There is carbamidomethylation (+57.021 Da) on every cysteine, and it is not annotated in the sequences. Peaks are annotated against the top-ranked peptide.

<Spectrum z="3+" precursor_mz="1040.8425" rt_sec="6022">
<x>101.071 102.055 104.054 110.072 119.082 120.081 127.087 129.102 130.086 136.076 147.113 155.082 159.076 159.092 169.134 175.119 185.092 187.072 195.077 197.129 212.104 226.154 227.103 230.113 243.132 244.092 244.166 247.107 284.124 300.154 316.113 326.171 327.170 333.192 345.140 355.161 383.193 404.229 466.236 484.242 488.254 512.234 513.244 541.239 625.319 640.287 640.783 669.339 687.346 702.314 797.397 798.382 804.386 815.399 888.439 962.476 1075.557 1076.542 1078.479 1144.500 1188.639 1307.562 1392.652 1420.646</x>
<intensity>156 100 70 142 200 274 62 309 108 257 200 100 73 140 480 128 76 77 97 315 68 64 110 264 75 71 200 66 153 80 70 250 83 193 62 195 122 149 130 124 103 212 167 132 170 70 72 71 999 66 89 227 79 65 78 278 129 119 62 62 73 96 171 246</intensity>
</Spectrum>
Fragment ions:
Q immonium	101.071
E immonium	102.055
F immonium	120.081
int PG-CO	127.087
y1-H2O	129.102
y1-NH3	130.086
Y immonium	136.076
y1	147.113
int PG	155.082
int GT	159.076
W immonium	159.092
int PV-CO	169.134
int EG	187.072
int PV	197.129
b2-H2O	212.104
b2	230.113
int EL	243.132
int QD	244.092
int PGE	284.124
int GEL	300.154
int EGE	316.113
int PVE	326.171
y2	333.192
b3	345.140
int PGEA	355.161
int PVEG	383.193
y3	404.229
int PVEGE	512.234
int PGEAW	541.239
int PVEGEL	625.319
y6-H2O	669.339
y6	687.346
y7-H2O	797.397
y7-NH3	798.382
y7	815.399
y8	962.476
y9	1075.557
b11	1144.500
y10	1188.639
b12	1307.562
a13	1392.652
b13	1420.646
Candidates, best first: {"TQDGTAQGNRDYIPVEGELLFQPGEAWK selected as M+1": "high"}
Chemical formula: C138H207N37O46
Calculated mass: 3118.4996 Da
Source protein: Integrin beta-4 (ITGB4, P16144)
Observed mass: 3119.506 Da (M+1 peak)
Order taken from the database: T1-Q2, G4-D11, P14-E18, P23-E25

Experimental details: Biological source: Homo sapiens. The protease used was trypsin. MS/MS fragmentation: HCD.